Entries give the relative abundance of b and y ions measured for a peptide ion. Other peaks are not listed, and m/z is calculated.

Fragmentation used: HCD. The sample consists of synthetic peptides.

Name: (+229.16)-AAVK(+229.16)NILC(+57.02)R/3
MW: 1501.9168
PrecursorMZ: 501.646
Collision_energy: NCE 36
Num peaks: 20
175.119 569 y1
301.207 160 b1
335.150 100 y2
372.244 190 b2
414.789 280 b4²⁺
448.234 90 y3
471.313 529 b3
471.810 999 b5²⁺
516.813 80 y6²⁺
528.352 909 b6²⁺
561.318 60 y4
566.347 130 y7²⁺
584.895 619 b7²⁺
601.866 330 y8²⁺
664.910 350 b8²⁺
942.614 10 b5
1032.619 40 y6
1055.698 10 b6
1131.687 10 y7
1202.724 10 y8

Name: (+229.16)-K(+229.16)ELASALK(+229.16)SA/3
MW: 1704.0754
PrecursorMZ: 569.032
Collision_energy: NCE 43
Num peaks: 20
294.218 140 b1²⁺
358.739 999 b2²⁺
415.281 410 b3²⁺
450.800 290 b4²⁺
494.316 290 b5²⁺
495.313 20 y8²⁺
529.834 150 b6²⁺
534.345 40 y3
587.428 60 b1
647.429 150 y4
716.471 130 b2
718.466 210 y5
805.498 200 y6
829.555 90 b3
876.535 160 y7
900.592 80 b4
987.624 90 b5
989.619 100 y8
1058.661 60 b6
1118.662 70 y9

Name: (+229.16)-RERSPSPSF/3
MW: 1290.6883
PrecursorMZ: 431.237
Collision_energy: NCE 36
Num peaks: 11
166.086 999 y1
253.118 111 y2
336.211 178 b3²⁺
350.171 111 y3
379.727 89 b4²⁺
386.271 89 b1
428.254 200 b5²⁺
471.770 533 b6²⁺
515.314 111 b2
520.296 111 b7²⁺
563.812 178 b8²⁺

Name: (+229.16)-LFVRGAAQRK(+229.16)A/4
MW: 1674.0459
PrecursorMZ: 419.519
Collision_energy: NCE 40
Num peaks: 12
343.254 999 b1
373.250 120 b4²⁺
401.758 410 y5²⁺
437.279 240 b6²⁺
444.940 80 y10³⁺
447.313 420 y2
465.788 709 y7²⁺
472.798 240 b7²⁺
490.323 919 b2
536.827 340 b8²⁺
589.391 220 b3
614.877 120 b9²⁺

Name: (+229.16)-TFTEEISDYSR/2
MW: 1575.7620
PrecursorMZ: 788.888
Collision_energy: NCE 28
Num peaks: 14
175.119 260 y1
331.218 260 b1
425.214 999 y3
478.286 90 b2
579.334 110 b3
627.273 70 y5
708.377 160 b4
740.357 220 y6
837.419 350 b5
869.400 90 y7
950.503 180 b6
1099.490 120 y9
1152.562 729 b8
1246.559 190 y10

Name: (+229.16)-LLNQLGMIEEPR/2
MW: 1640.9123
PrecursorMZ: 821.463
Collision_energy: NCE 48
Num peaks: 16
175.119 490 y1
272.172 999 y2
343.254 519 b1
401.214 40 y3
456.338 220 b2
530.257 20 y4
570.381 250 b3
643.341 20 y5
698.440 240 b4
811.524 80 b5
831.403 50 y7
868.545 230 b6
944.487 30 y8
999.586 50 b7
1186.589 20 y10
1299.673 20 y11

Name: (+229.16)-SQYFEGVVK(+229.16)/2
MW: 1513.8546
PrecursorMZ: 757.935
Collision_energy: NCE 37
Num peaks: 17
316.221 30 y4²⁺
317.202 569 b1
376.276 999 y1
445.261 799 b2
475.344 569 y2
574.413 120 y3
608.324 589 b3
631.434 579 y4
755.393 390 b4
760.477 280 y5
884.435 490 b5
907.545 290 y6
941.457 609 b6
1040.525 430 b7
1070.608 180 y7
1139.593 200 b8
1198.667 60 y8

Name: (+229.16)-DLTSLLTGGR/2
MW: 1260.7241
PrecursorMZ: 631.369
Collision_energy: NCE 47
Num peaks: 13
175.119 689 y1
232.140 40 y2
289.162 130 y3
345.197 999 b1
390.210 190 y4
458.281 210 b2
459.274 160 y9²⁺
503.294 60 y5
559.329 200 b3
646.361 420 b4
703.410 40 y7
759.445 110 b5
917.541 60 y9